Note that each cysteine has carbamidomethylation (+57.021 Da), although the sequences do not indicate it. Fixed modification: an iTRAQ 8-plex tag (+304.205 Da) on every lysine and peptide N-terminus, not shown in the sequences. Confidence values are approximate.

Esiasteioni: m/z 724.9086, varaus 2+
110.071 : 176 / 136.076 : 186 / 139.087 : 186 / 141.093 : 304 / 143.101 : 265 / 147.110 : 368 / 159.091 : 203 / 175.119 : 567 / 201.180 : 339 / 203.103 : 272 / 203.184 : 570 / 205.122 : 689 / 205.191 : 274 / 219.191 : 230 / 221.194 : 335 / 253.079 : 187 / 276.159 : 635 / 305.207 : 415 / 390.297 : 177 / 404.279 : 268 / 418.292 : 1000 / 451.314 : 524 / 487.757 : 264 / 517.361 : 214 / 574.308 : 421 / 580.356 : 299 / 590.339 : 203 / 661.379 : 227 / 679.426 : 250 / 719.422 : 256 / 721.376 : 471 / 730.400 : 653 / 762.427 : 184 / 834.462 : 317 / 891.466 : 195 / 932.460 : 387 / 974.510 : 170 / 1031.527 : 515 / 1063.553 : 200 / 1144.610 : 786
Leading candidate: LVSDIANAWR (0.90)
Modifications: only the fixed ones | Molecular formula: C58[13C]7H105N18[15N]O18 | Theoretical neutral mass: 1447.8090 Da | Cleavages seen: 4 of 9 | Precursor neutral mass: 1447.803 Da | Order not fixed by the main ion series: S3-D4, I5-W9
Fragment matches: imm W = 159.091, y1 = 175.119, b2 = 517.361, b4 = 719.422, y6 = 730.400, y8 = 932.460, y9 = 1031.527

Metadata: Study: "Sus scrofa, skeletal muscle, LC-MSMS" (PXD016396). The sample comes from Sus scrofa domesticus. The sample: run type: fraction series; strain: Duroc x Landrace x Large White crossbred; material: longissimus dorsi skeletal muscle; multiplexed diets: control (1.31% lysine), lysine deficiency (0.83% lysine), lysine rescue, pooled reference; fraction: 12. The protease used was trypsin. These are HCD spectra acquired on Orbitrap Fusion.